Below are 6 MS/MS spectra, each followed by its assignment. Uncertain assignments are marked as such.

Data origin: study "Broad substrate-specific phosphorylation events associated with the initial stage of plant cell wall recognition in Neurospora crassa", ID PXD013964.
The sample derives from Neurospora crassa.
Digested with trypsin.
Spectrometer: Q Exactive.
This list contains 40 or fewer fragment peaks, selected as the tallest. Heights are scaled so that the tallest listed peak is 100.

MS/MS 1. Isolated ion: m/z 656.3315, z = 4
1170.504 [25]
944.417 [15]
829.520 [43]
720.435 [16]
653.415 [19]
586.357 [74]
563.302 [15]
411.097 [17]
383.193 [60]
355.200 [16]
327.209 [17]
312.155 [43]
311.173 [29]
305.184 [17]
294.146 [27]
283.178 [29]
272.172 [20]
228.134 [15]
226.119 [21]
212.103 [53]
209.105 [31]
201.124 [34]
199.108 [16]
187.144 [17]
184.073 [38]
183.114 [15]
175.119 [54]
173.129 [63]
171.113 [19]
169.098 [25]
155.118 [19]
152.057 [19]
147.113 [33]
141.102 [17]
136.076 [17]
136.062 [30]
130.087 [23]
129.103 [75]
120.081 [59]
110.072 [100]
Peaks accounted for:
mz,ion
147.113,y1
305.184,y3
586.357,y6
129.103,y1-H2O
130.087,y1-NH3
201.124,y2-NH3
212.103,b3-H3PO4
311.173,b4-H3PO4
226.119,int PAG
228.134,int AGV
120.081,Imm-F
Putative peptide: AGT[Phospho]VPSRFPAGAGVNSM[Oxidation]LNIPALSAK, probability 0.40; AGTVPS[Phospho]RFPAGAGVNSM[Oxidation]LNIPALSAK, probability 0.10
Localization is not certain.

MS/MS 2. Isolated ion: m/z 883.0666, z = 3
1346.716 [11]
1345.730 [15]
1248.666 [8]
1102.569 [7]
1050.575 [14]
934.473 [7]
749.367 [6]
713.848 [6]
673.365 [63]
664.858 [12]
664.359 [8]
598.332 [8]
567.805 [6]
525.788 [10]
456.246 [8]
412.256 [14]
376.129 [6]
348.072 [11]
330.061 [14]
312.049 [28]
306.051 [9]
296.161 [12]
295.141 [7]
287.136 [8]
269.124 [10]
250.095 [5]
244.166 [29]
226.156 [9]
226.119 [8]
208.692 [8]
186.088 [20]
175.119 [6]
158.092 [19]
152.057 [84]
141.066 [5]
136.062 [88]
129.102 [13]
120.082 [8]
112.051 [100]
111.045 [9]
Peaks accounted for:
mz,ion
244.166,y2
412.256,y4
1050.575,y10
525.788,y10 2+
1248.666,y12
1345.730,y13
673.365,y13 2+
186.088,b2
287.136,b3
129.102,y1-H2O
226.156,y2-H2O
567.805,y11-NH3 2+
664.359,y13-H2O 2+
664.858,y13-NH3 2+
269.124,b3-H2O
158.092,a2
296.161,int PPT
Putative peptide: NATS[Phospho]S[Phospho]PQVTNAAPPTPNQGNKPAPK, probability 0.40; NATSS[Phospho]PQVT[Phospho]NAAPPTPNQGNKPAPK, probability 0.35; NATS[Phospho]SPQVT[Phospho]NAAPPTPNQGNKPAPK, probability 0.05
Localization is not certain.
Source protein: SOM1 protein (NCU05791, V5IKI4)

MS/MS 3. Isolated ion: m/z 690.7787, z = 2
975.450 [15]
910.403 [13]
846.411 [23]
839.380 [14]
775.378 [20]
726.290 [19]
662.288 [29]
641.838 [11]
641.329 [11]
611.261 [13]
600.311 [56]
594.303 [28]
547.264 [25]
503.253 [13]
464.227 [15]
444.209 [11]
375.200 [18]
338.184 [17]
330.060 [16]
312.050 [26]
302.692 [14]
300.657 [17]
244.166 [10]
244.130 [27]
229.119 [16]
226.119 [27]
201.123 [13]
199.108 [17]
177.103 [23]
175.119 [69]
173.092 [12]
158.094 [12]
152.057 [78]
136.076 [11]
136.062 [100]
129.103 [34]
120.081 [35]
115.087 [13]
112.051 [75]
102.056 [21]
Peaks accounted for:
mz,ion
175.119,y1
338.184,y2
244.130,b3
444.209,b5
158.094,y1-NH3
464.227,y4-H3PO4
611.261,y5-H3PO4
726.290,y6-H3PO4
839.380,y7-H3PO4
910.403,y8-H3PO4
226.119,b3-H2O
102.056,Imm-E
136.076,Imm-Y
Putative peptide: SGVEAIDM[Oxidation]GS[Phospho]YR, probability 0.99
Share of listed intensity explained: 27%
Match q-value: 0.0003
Source protein: Uncharacterized protein (NCU09017, Q7S0R6)
Order taken from the database: S1-V3, E4-A5, I6-S10

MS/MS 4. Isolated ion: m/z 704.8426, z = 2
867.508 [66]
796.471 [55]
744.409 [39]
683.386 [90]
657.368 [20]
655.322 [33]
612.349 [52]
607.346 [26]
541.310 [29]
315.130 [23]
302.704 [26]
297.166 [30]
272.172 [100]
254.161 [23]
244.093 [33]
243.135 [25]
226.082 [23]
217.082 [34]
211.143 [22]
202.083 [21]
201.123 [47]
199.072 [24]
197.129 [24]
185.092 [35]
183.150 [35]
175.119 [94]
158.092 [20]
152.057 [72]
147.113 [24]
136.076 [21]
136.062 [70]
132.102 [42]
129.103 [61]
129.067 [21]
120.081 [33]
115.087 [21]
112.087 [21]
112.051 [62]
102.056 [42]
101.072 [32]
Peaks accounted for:
mz,ion
175.119,y1
272.172,y2
201.123,b2
158.092,y1-NH3
254.161,y2-H2O
541.310,y5-H3PO4
612.349,y6-H3PO4
683.386,y7-H3PO4
796.471,y8-H3PO4
867.508,y9-H3PO4
315.130,int NEA
102.056,Imm-E
112.087,Imm-R-NH3
Putative peptide: LSNEALAASLS[Phospho]PR, probability 0.80; LSNEALAAS[Phospho]LSPR, probability 0.20
Localization is not certain.
Source protein: Involucrin repeat protein (NCU02793, V5IRA6)

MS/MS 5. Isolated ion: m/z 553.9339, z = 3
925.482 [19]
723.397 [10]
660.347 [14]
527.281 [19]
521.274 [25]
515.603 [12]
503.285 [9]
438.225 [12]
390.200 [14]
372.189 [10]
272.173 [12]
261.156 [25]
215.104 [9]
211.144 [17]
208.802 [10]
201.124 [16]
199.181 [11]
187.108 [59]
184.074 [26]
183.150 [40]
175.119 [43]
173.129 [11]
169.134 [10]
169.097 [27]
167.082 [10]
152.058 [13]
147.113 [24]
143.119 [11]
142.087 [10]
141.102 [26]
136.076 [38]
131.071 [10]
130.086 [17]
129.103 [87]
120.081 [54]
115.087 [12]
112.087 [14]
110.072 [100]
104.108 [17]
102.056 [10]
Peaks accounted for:
mz,ion
175.119,y1
660.347,y6
390.200,y7-H2O 2+
521.274,precursor-H3PO4 3+
110.072,Imm-H
112.087,Imm-R-NH3
Putative peptide: RRGSQT[Phospho]PHATQNAR, probability 0.35; RRGSQTPHAT[Phospho]QNAR, probability 0.15; KWAEIGRDLGY[Phospho]SGK, probability 0.15; RRGS[Phospho]QTPHATQNAR, probability 0.05

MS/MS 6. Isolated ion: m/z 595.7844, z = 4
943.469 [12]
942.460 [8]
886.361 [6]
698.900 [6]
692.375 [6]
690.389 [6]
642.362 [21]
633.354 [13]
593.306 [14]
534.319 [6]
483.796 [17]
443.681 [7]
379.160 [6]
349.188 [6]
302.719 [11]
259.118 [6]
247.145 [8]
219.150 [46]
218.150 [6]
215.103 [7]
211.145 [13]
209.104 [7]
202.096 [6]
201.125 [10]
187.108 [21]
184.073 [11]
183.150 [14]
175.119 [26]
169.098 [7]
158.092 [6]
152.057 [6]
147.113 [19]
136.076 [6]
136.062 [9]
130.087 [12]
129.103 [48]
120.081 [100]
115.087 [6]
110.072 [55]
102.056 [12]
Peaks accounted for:
mz,ion
175.119,y1
483.796,y8 2+
534.319,y9 2+
642.362,y11 2+
698.900,y12 2+
209.104,b2
202.096,b4 2+
259.118,b6 2+
158.092,y1-NH3
633.354,y11-H2O 2+
690.389,y12-NH3 2+
379.160,b10-H3PO4 2+
886.361,b11-H3PO4
443.681,b11-H3PO4 2+
102.056,Imm-E
110.072,Imm-H
Putative peptide: HAGHGGS[Phospho]GGGEISETPLSQRPLR, probability 0.90
Share of listed intensity explained: 33%
Source protein: LPXTG-domain-containing protein (NCU01291, Q1K6T2)
Order taken from the database: H1-A2, G3-H4, S7-E11, S13-E14, P16-L22